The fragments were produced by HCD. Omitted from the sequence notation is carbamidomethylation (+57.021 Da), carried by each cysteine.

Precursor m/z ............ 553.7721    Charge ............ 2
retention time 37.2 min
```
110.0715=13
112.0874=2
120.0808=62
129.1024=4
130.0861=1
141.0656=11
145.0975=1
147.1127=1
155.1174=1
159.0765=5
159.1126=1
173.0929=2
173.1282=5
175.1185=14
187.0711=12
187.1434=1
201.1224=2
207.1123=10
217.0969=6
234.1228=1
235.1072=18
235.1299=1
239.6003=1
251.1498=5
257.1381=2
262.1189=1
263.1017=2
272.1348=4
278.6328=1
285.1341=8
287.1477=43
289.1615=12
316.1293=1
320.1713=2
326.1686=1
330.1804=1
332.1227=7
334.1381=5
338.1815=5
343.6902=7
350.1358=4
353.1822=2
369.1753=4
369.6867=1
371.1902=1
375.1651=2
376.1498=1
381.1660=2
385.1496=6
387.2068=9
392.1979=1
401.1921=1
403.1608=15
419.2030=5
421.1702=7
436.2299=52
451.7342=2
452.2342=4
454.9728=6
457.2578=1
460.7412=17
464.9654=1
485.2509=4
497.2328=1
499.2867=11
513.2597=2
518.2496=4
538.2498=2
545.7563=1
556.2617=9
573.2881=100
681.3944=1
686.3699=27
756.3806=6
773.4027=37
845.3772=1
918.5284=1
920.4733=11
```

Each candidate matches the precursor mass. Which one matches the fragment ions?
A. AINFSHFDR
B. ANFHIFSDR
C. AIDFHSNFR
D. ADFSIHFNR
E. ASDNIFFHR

Final answer: D, ADFSIHFNR.

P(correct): 99%
Assigned peaks: immonium H at 110.0715; immonium R-NH3 at 112.0874; immonium F at 120.0808; a2 at 159.0765; internal SI-CO at 173.1282; y1 at 175.1185; b2 at 187.0711; internal SI at 201.1224; internal FS-CO at 207.1123; internal FS-H2O at 217.0969; internal FN-CO at 234.1228; internal FS at 235.1072; internal IH at 251.1498; internal HF-CO at 257.1381; internal FN at 262.1189; internal DF at 263.1017; y2-NH3 at 272.1348; y4-NH3²⁺ at 278.6328; internal HF at 285.1341; y4²⁺ at 287.1477; y2 at 289.1615; b3-H2O at 316.1293; internal SIH-H2O at 320.1713; internal DFS-H2O at 332.1227; b3 at 334.1381; internal SIH at 338.1815; y5²⁺ at 343.6902; internal DFS at 350.1358; y6²⁺ at 387.2068; b4-H2O at 403.1608; y3-NH3 at 419.2030; b4 at 421.1702; y3 at 436.2299; y7-H2O²⁺ at 451.7342; y7²⁺ at 460.7412; internal FSIH at 485.2509; y8²⁺ at 518.2496; y4-NH3 at 556.2617; y4 at 573.2881; y5 at 686.3699; y6-NH3 at 756.3806; y6 at 773.4027; y7 at 920.4733